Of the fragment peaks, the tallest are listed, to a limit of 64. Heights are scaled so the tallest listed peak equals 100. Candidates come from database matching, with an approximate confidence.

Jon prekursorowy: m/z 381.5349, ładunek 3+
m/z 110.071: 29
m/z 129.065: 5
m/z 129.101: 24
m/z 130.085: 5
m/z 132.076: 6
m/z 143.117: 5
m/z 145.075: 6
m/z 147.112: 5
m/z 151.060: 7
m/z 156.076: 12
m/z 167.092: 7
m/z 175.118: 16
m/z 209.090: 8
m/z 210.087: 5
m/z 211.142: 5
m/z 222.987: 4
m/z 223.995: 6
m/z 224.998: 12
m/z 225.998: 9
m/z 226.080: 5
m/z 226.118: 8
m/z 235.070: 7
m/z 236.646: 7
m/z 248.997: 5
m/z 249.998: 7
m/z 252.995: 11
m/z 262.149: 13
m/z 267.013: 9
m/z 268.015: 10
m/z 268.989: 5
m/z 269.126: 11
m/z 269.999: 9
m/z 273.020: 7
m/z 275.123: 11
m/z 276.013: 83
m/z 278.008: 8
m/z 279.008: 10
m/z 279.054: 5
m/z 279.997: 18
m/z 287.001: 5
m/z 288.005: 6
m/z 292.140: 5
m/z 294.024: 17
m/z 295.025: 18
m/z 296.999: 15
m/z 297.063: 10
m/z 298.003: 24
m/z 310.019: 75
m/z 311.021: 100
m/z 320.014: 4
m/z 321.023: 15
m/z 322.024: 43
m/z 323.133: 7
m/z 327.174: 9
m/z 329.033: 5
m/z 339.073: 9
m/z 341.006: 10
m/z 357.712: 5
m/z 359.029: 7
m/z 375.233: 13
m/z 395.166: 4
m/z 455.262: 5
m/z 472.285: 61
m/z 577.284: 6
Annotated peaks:
175.118,y1 +R
262.149,y2 +S
375.233,y3 +I
472.285,y4 +P
236.646,y4^2
357.712,y6^2 +NK
455.262,y4-17
226.080,b2-17
Putative peptide: NQADNKPISR (confidence 0.90)
Modifications: none
Explained intensity: 14%
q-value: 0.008
Order not shown by the fragments: N1-D4, N5-K6

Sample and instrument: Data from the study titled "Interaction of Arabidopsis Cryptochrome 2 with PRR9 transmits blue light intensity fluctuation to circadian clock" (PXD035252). Sample source (organism): Arabidopsis thaliana. Conditions of this sample: genotype: PRR9:PRR9-GFP transgenic; material: seedlings; treatment: blue light 40 µmol m-2 s-1; time: 5 h blue light from ZT0 (ZT5); medium: MS medium with 3% sucrose; extract: GFP-Trap immunoprecipitation of PRR9-GFP, on-bead trypsin digest. Protein cleavage by trypsin. Spectra from Orbitrap Fusion Lumos, fragmentation method HCD.